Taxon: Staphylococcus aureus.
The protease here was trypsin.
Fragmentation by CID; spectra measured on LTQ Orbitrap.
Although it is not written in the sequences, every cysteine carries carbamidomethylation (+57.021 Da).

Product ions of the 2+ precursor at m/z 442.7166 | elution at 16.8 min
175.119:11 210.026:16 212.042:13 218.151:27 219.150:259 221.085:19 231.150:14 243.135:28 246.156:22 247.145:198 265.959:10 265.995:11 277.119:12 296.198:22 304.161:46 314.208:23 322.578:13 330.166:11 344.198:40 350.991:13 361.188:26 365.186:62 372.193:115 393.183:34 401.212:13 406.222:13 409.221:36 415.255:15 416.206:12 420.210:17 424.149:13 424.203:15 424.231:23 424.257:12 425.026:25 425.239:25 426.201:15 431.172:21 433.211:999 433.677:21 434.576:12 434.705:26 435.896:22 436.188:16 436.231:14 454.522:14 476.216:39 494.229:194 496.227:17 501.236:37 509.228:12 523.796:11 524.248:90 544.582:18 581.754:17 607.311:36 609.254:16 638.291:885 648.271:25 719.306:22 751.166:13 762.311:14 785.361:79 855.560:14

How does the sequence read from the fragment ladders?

A neutral mass of 883.419 Da follows from the precursor at m/z 442.7166 with charge 2+.

y series, C-terminal end first, starting from the mass of water plus a proton (19.018):
y1 175.119: +156.101 = R
y2 246.156: +71.037 = A
y3 409.221: +163.065 = Y
y4 524.248: +115.027 = D
y5 638.291: +114.043 = N
y6 785.361: +147.070 = F
Delta (MH+ - last y): 99.06 = V

b ions: N-terminus first, starting mass one proton (1.007):
b2 247.145: +246.138 = possibly F + V (order not shown)
b3 361.188: +114.043 = N
b4 476.216: +115.028 = D
Step from the final b ion to the whole peptide (MH+ - H2O): 390.20 = unidentified residues

With a calculated mass of 883.419 Da, VFNDYAR is the matched peptide.

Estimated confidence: 99%
What each peak is: 175.12 is y1, 219.15 is a2, 246.16 is y2, 247.15 is b2, 361.19 is b3, 393.18 is y6 2+, 409.22 is y3, 476.22 is b4, 524.25 is y4, 638.29 is y5, 785.36 is y6